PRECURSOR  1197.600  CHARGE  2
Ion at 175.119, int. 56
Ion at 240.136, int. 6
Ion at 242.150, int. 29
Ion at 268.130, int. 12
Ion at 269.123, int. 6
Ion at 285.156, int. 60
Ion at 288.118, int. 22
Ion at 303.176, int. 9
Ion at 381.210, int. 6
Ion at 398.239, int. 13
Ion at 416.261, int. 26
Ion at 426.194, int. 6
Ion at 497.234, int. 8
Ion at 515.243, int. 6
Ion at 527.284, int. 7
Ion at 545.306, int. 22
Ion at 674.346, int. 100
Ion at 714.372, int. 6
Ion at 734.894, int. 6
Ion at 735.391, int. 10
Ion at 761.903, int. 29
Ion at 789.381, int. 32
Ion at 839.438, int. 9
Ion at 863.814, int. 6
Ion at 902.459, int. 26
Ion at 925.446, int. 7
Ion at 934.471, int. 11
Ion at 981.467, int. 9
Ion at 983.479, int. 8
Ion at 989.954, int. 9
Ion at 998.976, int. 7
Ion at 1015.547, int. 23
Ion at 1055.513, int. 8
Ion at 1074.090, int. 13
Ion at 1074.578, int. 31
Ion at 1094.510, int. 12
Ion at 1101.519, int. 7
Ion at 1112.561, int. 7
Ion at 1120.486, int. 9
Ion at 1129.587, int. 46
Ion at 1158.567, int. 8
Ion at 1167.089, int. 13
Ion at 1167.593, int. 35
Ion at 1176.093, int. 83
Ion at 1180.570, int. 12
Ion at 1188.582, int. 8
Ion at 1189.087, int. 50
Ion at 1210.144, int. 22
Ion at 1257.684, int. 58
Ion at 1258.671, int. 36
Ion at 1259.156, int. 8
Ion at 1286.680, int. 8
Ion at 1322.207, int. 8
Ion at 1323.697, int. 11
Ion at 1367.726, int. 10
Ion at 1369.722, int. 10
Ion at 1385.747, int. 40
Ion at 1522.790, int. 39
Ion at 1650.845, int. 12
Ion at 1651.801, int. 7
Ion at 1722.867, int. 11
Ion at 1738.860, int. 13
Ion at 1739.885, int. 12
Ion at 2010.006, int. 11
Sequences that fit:
1. [Carbamyl]-LQLEETDHQKNLLDEELQR	99%
Modifications: carbamylation on the N-terminus | Intensity explained: 63% | Bond coverage: 16 of 18 | Taxon: Homo sapiens | Order not shown by the fragments: L1-Q2, T6-D7
Annotated peaks: 175.119 y1, 242.150 int(QL), 268.130 b2-NH3, 285.156 b2, 303.176 y2, 381.210 b3-NH3, 398.239 b3, 416.261 y3, 527.284 b4, 545.306 y4, 674.346 y5, 761.903 y12^2, 789.381 y6, 902.459 y7, 925.446 b15^2, 934.471 y15^2, 981.467 b16-NH3^2, 989.954 b16^2, 998.976 y16^2, 1015.547 y8, 1055.513 y17^2, 1101.519 b18-H2O^2, 1112.561 y9-NH3, 1120.486 b9-NH3, 1129.587 y9, 1188.582 p-H2O^2, 1189.087 p-NH3^2, 1257.684 y10, 1367.726 y11-H2O, 1385.747 y11, 1522.790 y12, 1738.860 y14

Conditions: In terms of species, the sample is from Homo sapiens. Sample conditions: material: lung tissue; clinical group: lung squamous cell carcinoma tumor; method: label-free LC-MS/MS, Q Exactive, basic reversed-phase fractionation; fraction: bRPLC fraction 06. The proteins were cleaved with trypsin. Fragmented by HCD.